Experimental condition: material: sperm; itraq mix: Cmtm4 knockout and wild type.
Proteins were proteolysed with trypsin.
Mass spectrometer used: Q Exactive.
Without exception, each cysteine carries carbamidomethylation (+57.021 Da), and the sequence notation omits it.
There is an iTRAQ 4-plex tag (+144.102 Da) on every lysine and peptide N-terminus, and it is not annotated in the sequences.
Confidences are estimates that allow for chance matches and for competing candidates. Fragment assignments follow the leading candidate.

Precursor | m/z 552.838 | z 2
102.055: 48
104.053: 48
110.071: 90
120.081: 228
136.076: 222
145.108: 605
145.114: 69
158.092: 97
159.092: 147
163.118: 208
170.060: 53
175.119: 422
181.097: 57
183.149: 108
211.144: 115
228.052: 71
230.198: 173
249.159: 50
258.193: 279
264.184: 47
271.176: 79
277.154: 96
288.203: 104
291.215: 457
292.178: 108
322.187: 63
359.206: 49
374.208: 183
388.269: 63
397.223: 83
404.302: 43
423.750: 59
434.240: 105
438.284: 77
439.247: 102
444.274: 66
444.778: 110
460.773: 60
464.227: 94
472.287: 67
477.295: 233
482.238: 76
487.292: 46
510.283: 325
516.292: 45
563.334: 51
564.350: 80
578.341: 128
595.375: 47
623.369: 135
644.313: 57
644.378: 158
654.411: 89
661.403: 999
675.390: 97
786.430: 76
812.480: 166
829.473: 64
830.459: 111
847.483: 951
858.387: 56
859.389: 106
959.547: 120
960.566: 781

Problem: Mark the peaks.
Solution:
136.076,immonium Y
145.108,intact tag
158.092,y1-NH3
159.092,immonium W
175.119,y1
183.149,int(PL-CO)
211.144,int(PL)
230.198,a1
249.159,int(LY-CO)
258.193,b1
271.176,y2-NH3
277.154,int(LY)
288.203,y2
374.208,int(PLY)
397.223,int(WPL)
434.240,y3-NH3
444.274,b2
487.292,int(PLYL)
564.350,y4
644.378,y5-NH3
654.411,b4
661.403,y5
830.459,y6-NH3
847.483,y6

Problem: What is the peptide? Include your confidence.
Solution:
#1 IWPLYLR (confidence 0.99)

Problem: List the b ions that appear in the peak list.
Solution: b1, b2 and b4.